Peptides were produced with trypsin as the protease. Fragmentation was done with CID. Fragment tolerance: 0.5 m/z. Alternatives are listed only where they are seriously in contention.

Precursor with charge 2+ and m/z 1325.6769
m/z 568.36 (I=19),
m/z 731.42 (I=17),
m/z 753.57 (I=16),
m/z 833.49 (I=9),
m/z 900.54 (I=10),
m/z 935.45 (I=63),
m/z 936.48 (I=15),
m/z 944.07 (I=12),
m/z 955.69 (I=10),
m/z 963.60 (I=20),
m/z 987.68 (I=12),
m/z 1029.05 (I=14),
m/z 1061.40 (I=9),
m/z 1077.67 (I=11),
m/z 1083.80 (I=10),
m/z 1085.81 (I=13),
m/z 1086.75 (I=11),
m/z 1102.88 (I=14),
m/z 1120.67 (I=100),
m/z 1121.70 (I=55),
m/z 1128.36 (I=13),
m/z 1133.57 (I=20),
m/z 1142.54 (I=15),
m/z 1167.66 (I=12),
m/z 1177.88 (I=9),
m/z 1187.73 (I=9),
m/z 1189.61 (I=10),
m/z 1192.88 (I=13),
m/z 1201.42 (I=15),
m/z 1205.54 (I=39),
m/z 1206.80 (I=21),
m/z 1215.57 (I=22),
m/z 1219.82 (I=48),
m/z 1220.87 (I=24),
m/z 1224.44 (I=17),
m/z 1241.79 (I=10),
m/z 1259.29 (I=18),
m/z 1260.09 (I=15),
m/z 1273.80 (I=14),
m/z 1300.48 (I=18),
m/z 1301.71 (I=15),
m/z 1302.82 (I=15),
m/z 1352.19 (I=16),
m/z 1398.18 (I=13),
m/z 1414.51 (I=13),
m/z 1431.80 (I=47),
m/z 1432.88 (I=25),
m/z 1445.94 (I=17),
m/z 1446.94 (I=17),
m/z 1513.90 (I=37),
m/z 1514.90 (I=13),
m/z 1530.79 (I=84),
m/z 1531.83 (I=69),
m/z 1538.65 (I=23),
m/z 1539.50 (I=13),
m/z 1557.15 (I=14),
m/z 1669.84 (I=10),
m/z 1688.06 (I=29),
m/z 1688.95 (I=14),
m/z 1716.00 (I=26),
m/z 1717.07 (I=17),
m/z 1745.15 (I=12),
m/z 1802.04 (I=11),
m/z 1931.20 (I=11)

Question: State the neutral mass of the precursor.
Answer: It comes to 2649.339 Da, via (m/z − 1.00728) × 2.

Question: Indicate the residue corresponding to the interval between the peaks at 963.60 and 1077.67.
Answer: The residue mass of asparagine (N) is 114.04, which matches the gap of 114.07.

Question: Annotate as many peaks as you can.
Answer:
1120.67,y9
1530.79,b13
1531.83,b13 M+1
935.45,y8
1121.70,y9 M+1
1219.82,y10
1431.80,b12
1205.54,b10
1513.90,b13-NH3
1688.06,y14
1716.00,b14
1432.88,b12 M+1
1220.87,y10 M+1
963.60,b8
1446.94,y12 M+1
1445.94,y12
1717.07,b14 M+1
936.48,y8 M+1
1688.95,y14 M+1
1085.81,b18²⁺
1514.90,b13-NH3 M+1
1077.67,b9
833.49,b7-NH3
1187.73,b10-H2O

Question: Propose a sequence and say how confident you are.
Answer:
#1 MSQVFQEINQIIVK(cam)PLDEIYAD (prob. 90%)